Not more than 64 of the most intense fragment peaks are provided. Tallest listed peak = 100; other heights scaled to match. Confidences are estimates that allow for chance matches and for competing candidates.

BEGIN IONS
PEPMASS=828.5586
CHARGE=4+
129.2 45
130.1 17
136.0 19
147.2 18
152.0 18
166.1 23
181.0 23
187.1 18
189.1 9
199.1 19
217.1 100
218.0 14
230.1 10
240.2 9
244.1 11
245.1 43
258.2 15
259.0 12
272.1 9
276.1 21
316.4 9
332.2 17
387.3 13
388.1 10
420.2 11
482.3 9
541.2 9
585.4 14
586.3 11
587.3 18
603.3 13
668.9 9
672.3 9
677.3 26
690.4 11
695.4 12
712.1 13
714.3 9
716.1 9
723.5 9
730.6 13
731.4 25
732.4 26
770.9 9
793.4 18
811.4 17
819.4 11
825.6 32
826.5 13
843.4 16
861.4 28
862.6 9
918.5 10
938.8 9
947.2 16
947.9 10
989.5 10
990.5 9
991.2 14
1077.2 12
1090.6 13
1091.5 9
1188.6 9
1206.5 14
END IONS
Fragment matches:
m/z 217.1: a2+
m/z 129.2: y1-H2O+
m/z 245.1: b2+
m/z 825.6: y14-H3PO4++
m/z 861.4: y7-H3PO4+
m/z 732.4: y6-H3PO4+ or y12-H3PO4++
m/z 677.3: b6+
m/z 276.1: y2+
m/z 147.2: y1+
m/z 811.4: b15++
m/z 332.2: b3+
m/z 947.2: y17-H3PO4++
m/z 258.2: y2-H2O+
m/z 387.3: y3-H2O+
m/z 1090.6: y9-H3PO4+
m/z 918.5: y16-H3PO4++ or y24-H3PO4+++
m/z 989.5: y8-H3PO4+
m/z 1091.5: y9-H3PO4+ 13C
m/z 938.8: y15++
m/z 862.6: y7-H3PO4+ 13C
m/z 1188.6: y9+
Putative peptide: DESEDTKEEEEGGEGEEEDTKES(+79.97)EEEEK (highly likely, 95%)
Mods: phosphorylation on S23
Theoretical neutral mass: 3310.2053 Da
Matched intensity: 47%
Source protein: Neurofilament light polypeptide (Nefl, P08551)
Residues: 501-528
Protein's organism: Mus musculus
Order not fixed by the main ion series: D1-E2, E4-T6, K7-G13, E14-G15, E16-D19, T20-E26

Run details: Sample species: Mus musculus. MS instrument: Orbitrap Fusion Lumos. Expect fragment mass errors of up to 0.5 m/z.